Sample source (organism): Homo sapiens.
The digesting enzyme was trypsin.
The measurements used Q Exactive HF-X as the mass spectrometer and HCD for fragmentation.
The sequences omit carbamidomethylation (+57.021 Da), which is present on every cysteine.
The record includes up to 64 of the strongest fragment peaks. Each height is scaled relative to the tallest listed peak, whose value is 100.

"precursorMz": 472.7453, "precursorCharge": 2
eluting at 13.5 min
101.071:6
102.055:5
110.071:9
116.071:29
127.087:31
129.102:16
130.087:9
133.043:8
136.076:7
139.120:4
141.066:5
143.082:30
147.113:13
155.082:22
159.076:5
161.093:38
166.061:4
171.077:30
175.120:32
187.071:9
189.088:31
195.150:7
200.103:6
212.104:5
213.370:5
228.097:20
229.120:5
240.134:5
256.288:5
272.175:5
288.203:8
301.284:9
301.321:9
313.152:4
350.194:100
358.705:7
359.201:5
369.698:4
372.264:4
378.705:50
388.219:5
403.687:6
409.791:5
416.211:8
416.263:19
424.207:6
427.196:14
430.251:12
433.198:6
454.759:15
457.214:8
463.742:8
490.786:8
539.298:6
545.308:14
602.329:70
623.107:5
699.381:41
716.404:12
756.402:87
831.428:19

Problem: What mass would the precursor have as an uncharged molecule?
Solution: A neutral mass of 943.476 Da follows from (m/z − 1.00728) × 2.

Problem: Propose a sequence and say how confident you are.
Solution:
  STGPGEQLR 0.99

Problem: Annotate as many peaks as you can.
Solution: 101.071 (Imm-Q), 102.055 (Imm-E), 127.087 (internal GP-CO), 141.066 (internal TG-H2O), 155.082 (internal GP), 159.076 (internal TG), 161.093 (a2), 171.077 (b2-H2O), 175.120 (y1), 187.071 (internal GE), 189.088 (b2), 212.104 (internal GPG), 228.097 (b3-H2O), 288.203 (y2), 313.152 (internal TGPG), 350.194 (y6++), 369.698 (y7-H2O++), 378.705 (y7++), 416.263 (y3), 463.742 (parent-H2O++), 545.308 (y4), 602.329 (y5), 699.381 (y6), 756.402 (y7)